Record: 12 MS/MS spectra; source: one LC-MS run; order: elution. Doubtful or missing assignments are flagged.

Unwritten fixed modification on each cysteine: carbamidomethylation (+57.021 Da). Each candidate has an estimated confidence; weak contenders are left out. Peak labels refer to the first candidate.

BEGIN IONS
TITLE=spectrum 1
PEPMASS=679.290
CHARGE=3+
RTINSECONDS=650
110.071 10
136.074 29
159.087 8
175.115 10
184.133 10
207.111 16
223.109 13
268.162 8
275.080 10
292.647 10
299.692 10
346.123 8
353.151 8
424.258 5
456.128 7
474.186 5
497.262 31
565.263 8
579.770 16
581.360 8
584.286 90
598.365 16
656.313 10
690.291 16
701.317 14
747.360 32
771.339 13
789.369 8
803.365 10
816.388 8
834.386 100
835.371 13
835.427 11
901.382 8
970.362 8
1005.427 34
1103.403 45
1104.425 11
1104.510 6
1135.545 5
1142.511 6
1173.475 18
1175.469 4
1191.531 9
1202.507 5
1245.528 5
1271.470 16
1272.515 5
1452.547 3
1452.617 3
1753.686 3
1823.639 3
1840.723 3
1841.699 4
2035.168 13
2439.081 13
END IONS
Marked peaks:
  110.07 imm. H
  136.07 imm. Y
  207.11 a2+
  292.65 y6++
  497.26 y5+
  584.29 y6+
  690.29 b6-H3PO4+
  747.36 y7+
  803.37 b7-H3PO4+
  816.39 y8-H2O+
  834.39 y8+
  901.38 y16++
  970.36 b8-H2O+
  1005.43 b9-H3PO4+
  1103.40 b9+
  1104.51 b10-H3PO4+
  1191.53 b11-H3PO4+
  1271.47 b11-H2O+
  1452.55 b12+
Hits:
* SFDDRS(+79.97)LSDVSYSGGHAR, 0.65
* S(+79.97)FDDRSLSDVSYSGGHAR, 0.25

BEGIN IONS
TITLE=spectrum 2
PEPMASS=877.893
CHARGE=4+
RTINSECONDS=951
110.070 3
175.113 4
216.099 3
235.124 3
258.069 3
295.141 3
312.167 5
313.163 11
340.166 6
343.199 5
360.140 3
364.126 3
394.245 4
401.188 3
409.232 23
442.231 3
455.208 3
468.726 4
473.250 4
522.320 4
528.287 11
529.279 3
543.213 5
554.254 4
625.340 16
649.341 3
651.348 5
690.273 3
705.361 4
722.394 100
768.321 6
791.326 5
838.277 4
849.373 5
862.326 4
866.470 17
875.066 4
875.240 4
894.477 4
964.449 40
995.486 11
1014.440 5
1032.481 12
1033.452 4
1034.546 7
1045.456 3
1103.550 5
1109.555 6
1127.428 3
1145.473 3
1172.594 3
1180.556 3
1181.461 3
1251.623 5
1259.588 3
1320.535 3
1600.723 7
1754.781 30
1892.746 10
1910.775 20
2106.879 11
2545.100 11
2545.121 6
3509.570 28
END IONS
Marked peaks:
  110.07 imm. H
  216.10 int NT
  364.13 int S(+79.97)PV
  409.23 y3+
  522.32 y4+
  554.25 int PAGNVD
  651.35 y5+
  705.36 y6-NH3+
  722.39 y6+
  768.32 b7+
  866.47 b9-H3PO4+
  964.45 b9+
  995.49 y9+
  1034.55 b11-H3PO4+
  1109.56 y10+
  1180.56 y11+
  1251.62 y12+
  1754.78 precursor++
  2106.88 y20+
  2545.10 y25+
Hits:
* ASNSLKS(+79.97)PVPAGNVDSM(+15.99)TCSASAANTGDAEIPHR, 0.55
* ASNS(+79.97)LKSPVPAGNVDSM(+15.99)TCSASAANTGDAEIPHR, 0.20
* AS(+79.97)NSLKSPVPAGNVDSM(+15.99)TCSASAANTGDAEIPHR, 0.15

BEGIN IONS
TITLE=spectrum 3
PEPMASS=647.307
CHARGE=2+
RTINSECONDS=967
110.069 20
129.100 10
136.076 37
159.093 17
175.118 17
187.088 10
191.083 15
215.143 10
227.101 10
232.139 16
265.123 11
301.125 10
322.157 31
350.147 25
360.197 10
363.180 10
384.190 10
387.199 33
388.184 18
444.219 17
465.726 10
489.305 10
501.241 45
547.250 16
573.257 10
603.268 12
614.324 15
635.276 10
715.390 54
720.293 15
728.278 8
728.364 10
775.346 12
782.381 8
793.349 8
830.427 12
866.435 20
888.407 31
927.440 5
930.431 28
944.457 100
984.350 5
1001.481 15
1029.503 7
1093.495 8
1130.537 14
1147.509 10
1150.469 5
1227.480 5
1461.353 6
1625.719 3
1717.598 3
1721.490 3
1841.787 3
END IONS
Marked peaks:
  129.10 y1-H2O+
  136.08 imm. Y
  159.09 imm. W
  322.16 a2+
  350.15 b2+
  489.31 y4+
  715.39 y6+
  830.43 y7+
  927.44 y8-NH3+
  944.46 y8+
  1130.54 y9+
  1147.51 b9+
Hits:
* YWNDPETLQK, 0.99
Chemical formula: C59H84N14O19

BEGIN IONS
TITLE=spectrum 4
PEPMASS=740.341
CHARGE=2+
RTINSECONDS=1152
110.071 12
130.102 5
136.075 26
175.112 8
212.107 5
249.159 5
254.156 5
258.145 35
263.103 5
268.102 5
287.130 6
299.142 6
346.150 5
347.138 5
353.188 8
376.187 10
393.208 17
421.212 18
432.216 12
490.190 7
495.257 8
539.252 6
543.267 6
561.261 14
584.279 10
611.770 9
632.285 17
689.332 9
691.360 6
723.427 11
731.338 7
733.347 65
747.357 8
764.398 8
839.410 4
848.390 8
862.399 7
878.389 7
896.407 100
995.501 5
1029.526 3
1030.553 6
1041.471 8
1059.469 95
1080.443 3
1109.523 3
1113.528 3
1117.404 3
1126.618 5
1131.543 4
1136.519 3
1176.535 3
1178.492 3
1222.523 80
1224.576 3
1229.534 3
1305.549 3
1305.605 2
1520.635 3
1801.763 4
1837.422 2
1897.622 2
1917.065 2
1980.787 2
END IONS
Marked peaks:
  136.08 imm. Y
  258.15 b3+
  287.13 y2-NH3+
  421.21 b4+
  432.22 y3+
  561.26 y4+
  584.28 b5+
  611.77 y9++
  731.34 precursor-H2O++
  733.35 y6+
  848.39 b7+
  878.39 y7-H2O+
  896.41 y7+
  1041.47 y8-H2O+
  1059.47 y8+
  1176.54 b10+
  1222.52 y9+
  1305.55 b11+
Hits:
* SGIYYYTAEQER, 0.99
Chemical formula: C66H94N16O23

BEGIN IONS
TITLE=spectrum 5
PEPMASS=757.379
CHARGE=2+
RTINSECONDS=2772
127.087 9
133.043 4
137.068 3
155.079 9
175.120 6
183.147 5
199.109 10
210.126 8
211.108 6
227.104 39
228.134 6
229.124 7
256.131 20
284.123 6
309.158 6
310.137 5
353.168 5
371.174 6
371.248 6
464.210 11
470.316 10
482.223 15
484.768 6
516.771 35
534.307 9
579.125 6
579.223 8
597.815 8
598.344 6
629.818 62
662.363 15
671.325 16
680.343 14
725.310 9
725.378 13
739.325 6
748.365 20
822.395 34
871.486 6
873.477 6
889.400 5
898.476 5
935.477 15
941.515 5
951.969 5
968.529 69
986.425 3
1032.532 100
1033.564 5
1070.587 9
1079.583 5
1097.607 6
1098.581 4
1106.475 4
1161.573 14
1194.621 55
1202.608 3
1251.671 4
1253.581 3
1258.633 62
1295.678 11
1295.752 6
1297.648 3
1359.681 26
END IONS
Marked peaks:
  127.09 a2+
  133.04 imm. C(cam)
  137.07 b2-H2O+
  155.08 b2+
  175.12 y1+
  199.11 int PT
  227.10 int PE
  228.13 a3+
  256.13 b3+
  371.17 int PLC
  464.21 b5-H2O+
  482.22 b5+
  484.77 y8-CH4SO++
  516.77 y8++
  534.31 y4+
  597.82 y10-CH4SO++
  629.82 y10++
  662.36 y5+
  671.33 y11-H2O++
  680.34 y11++
  725.38 precursor-CH4SO++
  748.37 precursor-H2O++
  822.40 y6+
  871.49 y7-CH4SO+
  935.48 y7+
  968.53 y8-CH4SO+
  1032.53 y8+
  1161.57 y9+
  1258.63 y10+
  1295.68 y11-CH4SO+
  1359.68 y11+
Hits:
* GPTPEPLCQVM(+15.99)LR, 0.99
Chemical formula: C64H108N18O20S2

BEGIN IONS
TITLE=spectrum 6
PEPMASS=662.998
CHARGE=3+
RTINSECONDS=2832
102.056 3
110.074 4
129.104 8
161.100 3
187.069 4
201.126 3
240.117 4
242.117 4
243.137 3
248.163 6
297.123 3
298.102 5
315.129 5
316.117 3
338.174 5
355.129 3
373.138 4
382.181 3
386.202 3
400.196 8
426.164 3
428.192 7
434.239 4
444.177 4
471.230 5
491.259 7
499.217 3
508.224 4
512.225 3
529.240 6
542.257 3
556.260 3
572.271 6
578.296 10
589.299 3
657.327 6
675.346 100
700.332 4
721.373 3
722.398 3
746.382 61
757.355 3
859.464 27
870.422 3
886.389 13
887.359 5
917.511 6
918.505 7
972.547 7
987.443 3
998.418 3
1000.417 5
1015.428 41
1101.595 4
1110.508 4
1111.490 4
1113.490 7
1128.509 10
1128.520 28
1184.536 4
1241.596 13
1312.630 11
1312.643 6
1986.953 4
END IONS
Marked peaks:
  102.06 imm. E
  129.10 y1-H2O+
  187.07 int GE
  248.16 y2+
  315.13 int GEQ
  338.17 y6++
  373.14 int GEGE
  386.20 b4+
  428.19 int PSGW
  434.24 y3+
  491.26 y4+
  499.22 b10-H2O++
  508.22 b10++
  529.24 int PSGWT
  556.26 b11-NH3++
  572.27 b6+
  578.30 y5+
  657.33 precursor-NH3+++
  675.35 y6+
  700.33 b7+
  746.38 y7+
  757.36 b8+
  859.46 y8+
  870.42 b17++
  886.39 b9+
  972.55 y9+
  987.44 a10+
  998.42 b10-NH3+
  1015.43 b10+
  1101.60 y10+
  1110.51 b11-H2O+
  1111.49 b11-NH3+
  1128.52 b11+
  1241.60 b12+
  1312.64 b13+
Hits:
* KAGEGEQGEELLAPSGWTK, 0.99
Chemical formula: C86H135N23O31

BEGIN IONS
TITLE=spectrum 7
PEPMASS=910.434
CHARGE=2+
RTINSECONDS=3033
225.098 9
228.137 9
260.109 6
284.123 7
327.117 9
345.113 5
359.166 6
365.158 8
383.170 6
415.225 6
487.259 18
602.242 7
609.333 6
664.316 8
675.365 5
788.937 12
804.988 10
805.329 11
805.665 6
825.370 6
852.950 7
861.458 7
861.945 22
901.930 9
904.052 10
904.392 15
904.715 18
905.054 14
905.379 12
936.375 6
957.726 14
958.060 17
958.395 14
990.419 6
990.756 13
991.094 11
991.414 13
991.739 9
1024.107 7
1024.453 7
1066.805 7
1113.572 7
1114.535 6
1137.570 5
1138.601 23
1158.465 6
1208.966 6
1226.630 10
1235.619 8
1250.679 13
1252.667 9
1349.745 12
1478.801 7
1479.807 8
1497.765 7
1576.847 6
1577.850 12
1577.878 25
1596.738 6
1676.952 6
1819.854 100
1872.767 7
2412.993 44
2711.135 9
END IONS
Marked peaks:
  225.10 b2+
  365.16 b4-H2O+
  383.17 b4+
  487.26 y5+
  609.33 b6+
  861.46 precursor-H3PO4++
  901.93 precursor-NH3++
  1113.57 y11-H3PO4+
  1226.63 y12-H3PO4+
  1235.62 b12-H3PO4+
  1497.77 y15-H3PO4+
  1819.85 precursor+
Hits:
* SHSAILTDDIIS(+79.97)PSAGR, 0.45
* SHSAILT(+79.97)DDIISPSAGR, 0.45

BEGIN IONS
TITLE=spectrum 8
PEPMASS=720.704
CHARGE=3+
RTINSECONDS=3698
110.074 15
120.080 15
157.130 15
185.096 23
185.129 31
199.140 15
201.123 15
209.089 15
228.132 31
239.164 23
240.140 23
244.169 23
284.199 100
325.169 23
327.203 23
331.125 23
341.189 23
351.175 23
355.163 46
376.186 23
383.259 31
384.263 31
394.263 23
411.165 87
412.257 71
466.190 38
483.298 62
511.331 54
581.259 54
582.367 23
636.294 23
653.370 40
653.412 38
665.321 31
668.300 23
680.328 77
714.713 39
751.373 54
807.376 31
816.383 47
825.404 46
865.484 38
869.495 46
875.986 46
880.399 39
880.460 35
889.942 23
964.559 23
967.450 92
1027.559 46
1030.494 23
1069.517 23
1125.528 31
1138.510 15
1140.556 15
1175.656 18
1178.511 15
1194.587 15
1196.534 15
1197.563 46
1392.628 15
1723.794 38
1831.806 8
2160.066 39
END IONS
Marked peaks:
  185.13 b2+
  244.17 y2+
  284.20 b3+
  327.20 y7-H3PO4++
  355.16 int PAAD
  376.19 y7++
  383.26 b4+
  411.17 y3+
  412.26 y4-H3PO4+
  483.30 y5-H3PO4+
  511.33 b5+
  581.26 y5+
  582.37 y6-H3PO4+
  680.33 y6+
  714.71 precursor-H2O+++
  751.37 y7+
  816.38 y17-H2O++
  825.40 y17++
  865.48 b9+
  964.56 b10+
  967.45 y9+
  1027.56 y11-H3PO4+
  1125.53 y11+
  1175.66 b13-H2O+
  1196.53 y12+
  1392.63 y14-H2O+
Hits:
* ALVVQPAADVAGTSEAVAVS(+79.97)PK, 0.99
Chemical formula: C91H155N24O34P

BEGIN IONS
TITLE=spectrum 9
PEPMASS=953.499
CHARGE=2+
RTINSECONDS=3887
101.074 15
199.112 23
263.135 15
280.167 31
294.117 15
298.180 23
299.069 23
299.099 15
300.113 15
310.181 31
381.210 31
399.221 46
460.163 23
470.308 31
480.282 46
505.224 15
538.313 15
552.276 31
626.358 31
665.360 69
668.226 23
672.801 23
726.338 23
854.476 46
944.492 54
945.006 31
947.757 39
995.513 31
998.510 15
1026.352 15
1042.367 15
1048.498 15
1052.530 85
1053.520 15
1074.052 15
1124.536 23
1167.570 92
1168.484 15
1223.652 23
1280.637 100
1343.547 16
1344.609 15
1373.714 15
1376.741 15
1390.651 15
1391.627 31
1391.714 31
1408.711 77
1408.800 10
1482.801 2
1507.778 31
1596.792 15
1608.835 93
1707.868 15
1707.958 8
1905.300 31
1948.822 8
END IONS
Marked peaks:
  199.11 b2+
  280.17 b3-H2O+
  298.18 b3+
  310.18 y2+
  381.21 b4-H2O+
  399.22 b4+
  480.28 b5-H2O+
  552.28 y4+
  626.36 b6+
  665.36 y5+
  854.48 b8+
  944.49 precursor-H2O++
  995.51 y9+
  998.51 b10+
  1052.53 y10+
  1124.54 b12-H2O+
  1167.57 y11+
  1280.64 y12+
  1408.71 y13+
  1482.80 b15+
  1507.78 y14+
  1596.79 b16+
  1608.84 y15+
  1707.87 y16+
Hits:
* TPVTVQIDGSGSVLQNYK, 0.99
Chemical formula: C83H136N22O29

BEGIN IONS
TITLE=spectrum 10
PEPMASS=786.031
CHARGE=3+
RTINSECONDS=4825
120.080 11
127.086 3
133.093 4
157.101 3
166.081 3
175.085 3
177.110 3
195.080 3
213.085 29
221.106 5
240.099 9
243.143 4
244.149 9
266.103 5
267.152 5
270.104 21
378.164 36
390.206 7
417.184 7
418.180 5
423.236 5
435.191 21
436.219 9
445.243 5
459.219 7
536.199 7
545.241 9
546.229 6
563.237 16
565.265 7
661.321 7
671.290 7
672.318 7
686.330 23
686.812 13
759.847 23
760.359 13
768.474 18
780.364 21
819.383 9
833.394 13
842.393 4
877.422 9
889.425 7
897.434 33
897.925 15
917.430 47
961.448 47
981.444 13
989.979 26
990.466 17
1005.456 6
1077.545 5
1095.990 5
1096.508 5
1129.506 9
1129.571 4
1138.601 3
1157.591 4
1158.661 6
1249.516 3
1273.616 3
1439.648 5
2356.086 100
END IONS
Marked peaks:
  120.08 imm. F
  213.09 int PD
  378.16 y3+
  417.18 y4-H2O+
  435.19 y4+
  459.22 b9++
  545.24 y5-H2O+
  546.23 y5-NH3+
  563.24 y5+
  565.27 b11++
  661.32 b7-H2O+
  686.33 b13++
  759.85 b14++
  780.36 b8+
  833.39 b15++
  897.43 b16++
  917.43 b9+
  961.45 b17++
  981.44 b18-NH3++
  989.98 b18++
  1095.99 b20++
  1129.51 b11+
  1439.65 y12+
Hits:
* SRHPGGSTHPDLEFFQQGPDF, 0.99
Chemical formula: C105H146N30O33

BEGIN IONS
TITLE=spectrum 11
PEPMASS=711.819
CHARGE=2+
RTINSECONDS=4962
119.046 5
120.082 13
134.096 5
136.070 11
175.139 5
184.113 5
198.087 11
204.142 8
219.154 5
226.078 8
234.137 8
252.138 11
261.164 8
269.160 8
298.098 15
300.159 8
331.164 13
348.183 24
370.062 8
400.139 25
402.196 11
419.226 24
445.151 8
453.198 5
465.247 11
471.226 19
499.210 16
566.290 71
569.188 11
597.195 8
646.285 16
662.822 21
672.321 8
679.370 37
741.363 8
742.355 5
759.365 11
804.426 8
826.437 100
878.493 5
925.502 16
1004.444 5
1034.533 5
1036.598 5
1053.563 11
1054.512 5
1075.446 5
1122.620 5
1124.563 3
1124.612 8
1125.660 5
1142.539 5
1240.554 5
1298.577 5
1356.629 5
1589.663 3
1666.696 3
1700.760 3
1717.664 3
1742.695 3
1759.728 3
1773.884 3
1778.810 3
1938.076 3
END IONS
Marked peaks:
  120.08 imm. F
  331.16 y3-NH3+
  348.18 y3+
  370.06 b3+
  400.14 b4-H3PO4+
  402.20 y4-NH3+
  419.23 y4+
  499.21 b5-H3PO4+
  566.29 y5+
  569.19 a5+
  597.20 b5+
  646.29 b6-H3PO4+
  662.82 precursor-H3PO4++
  679.37 y6+
  759.37 b7-H3PO4+
  826.44 y7+
  925.50 y8+
  1053.56 y9+
  1075.45 b9+
Hits:
* S(+79.97)DSQVFLFANSK, 0.60
* SDS(+79.97)QVFLFANSK, 0.35

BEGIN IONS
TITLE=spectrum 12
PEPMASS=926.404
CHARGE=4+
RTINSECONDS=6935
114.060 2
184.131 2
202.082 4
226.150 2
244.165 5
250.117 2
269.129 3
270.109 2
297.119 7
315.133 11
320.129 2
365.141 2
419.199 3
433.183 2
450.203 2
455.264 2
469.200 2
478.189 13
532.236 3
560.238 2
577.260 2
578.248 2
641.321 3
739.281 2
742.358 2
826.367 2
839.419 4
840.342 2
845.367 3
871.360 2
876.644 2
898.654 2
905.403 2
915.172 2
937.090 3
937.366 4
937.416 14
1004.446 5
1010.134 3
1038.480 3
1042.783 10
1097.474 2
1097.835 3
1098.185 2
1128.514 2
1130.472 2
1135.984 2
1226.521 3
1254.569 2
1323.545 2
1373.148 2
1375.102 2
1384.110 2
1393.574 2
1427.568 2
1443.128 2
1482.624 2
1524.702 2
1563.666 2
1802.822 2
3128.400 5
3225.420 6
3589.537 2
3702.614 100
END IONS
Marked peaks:
  244.17 y2+
  297.12 b3-H2O+
  315.13 b3+
  455.26 y5-H3PO4+
  469.20 y9++
  478.19 b4+
  560.24 b5-NH3+
  577.26 b5+
  641.32 y7-H3PO4+
  742.36 y8-H3PO4+
  826.37 b22+++
  839.42 y9-H3PO4+
  840.34 y8+
  845.37 b15-NH3++
  871.36 y17-NH3++
  937.09 y26+++
  937.42 y9+
  1004.45 y28+++
  1042.78 y29+++
  1226.52 y12+
  1323.55 y13-NH3+
  1375.10 b25-NH3++
  1482.62 b27++
  1563.67 y29++
  3225.42 y30+
  3589.54 y33+
Hits:
* (+42.01)-ASNYVDTTGEEGRFHTHGHHSNSTTPTGEAAS(+79.97)PK, 0.90
Chemical formula: C151H225N48O60P

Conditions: Experimental condition: organism: Hordeum vulgare; strain: Golden Promise; material: embryo; extract: phosphopeptide enrichment (HAMMOC, titania). The digest was prepared with trypsin. Spectra were acquired on TripleTOF 5600.